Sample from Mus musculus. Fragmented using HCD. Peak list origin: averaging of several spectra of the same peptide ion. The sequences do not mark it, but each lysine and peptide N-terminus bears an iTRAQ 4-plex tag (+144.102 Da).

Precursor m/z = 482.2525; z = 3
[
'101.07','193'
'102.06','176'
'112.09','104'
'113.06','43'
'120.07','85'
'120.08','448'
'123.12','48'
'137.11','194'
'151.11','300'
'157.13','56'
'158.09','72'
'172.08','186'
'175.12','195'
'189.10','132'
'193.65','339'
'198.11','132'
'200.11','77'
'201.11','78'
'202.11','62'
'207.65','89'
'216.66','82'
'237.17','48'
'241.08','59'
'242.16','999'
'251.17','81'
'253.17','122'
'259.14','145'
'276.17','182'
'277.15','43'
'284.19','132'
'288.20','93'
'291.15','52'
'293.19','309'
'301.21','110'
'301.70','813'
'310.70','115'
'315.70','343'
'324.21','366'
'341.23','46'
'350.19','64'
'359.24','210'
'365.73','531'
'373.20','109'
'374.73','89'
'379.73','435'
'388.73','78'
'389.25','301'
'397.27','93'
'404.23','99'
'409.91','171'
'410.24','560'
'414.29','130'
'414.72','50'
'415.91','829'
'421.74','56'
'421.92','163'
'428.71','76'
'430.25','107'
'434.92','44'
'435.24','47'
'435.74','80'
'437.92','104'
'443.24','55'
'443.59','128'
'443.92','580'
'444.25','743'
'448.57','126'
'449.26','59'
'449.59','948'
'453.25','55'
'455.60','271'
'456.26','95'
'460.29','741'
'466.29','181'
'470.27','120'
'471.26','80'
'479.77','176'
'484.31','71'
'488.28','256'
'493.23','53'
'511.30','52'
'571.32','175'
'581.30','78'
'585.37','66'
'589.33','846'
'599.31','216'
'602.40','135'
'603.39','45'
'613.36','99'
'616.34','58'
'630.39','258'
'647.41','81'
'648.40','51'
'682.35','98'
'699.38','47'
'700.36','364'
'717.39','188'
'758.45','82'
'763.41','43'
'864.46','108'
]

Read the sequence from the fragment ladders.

From precursor m/z 482.2525 and charge 3+, the neutral mass comes to 1443.736 Da.

Starting from water plus a proton (19.018), the y series reads from the C-terminus:
y1 120.07: +101.05 = T
y2 276.17: +156.10 = R
y3 389.25: +113.08 = L/I
y4 460.29: +71.04 = A
y5 589.33: +129.04 = E
y6 717.39: +128.06 = Q
y7 864.46: +147.07 = F
From the last y ion to the whole peptide (MH+): 580.28 = an unread stretch

Reading from the N-terminal end, the b series starts at a proton (1.007):
b1 301.21: +300.20 = R with the terminal +144.10
b2 414.29: +113.08 = L/I

Given the precursor mass, the b ion at 414.29 and the y ion at 864.46 break bonds that are 167.00 apart: S(+79.97)

The matched sequence, RLS(ph)FQEALRT, has a theoretical mass of 1443.736 Da. Telling L from I takes more than these masses.

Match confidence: confident, 99%
Annotation:
* 101.07 = imm Q
* 102.06 = y1-H2O
* 112.09 = imm R-NH3
* 120.07 = y1
* 120.08 = imm F
* 151.11 = b1²⁺
* 207.65 = b2²⁺
* 242.16 = b3-H3PO4²⁺
* 259.14 = y2-NH3
* 276.17 = y2
* 291.15 = b3²⁺
* 301.21 = b1
* 315.70 = b4-H3PO4²⁺
* 341.23 = int ALR
* 350.19 = y6-H2O²⁺
* 379.73 = b5-H3PO4²⁺
* 389.25 = y3
* 397.27 = b2-NH3
* 414.29 = b2
* 428.71 = b5²⁺
* 444.25 = b6-H3PO4²⁺
* 449.59 = precursor-H3PO4³⁺
* 460.29 = y4
* 470.27 = int EALR
* 479.77 = b7-H3PO4²⁺
* 493.23 = b6²⁺
* 571.32 = y5-H2O
* 589.33 = y5
* 630.39 = b4-H3PO4
* 699.38 = y6-H2O
* 700.36 = y6-NH3
* 717.39 = y6
* 758.45 = b5-H3PO4
* 864.46 = y7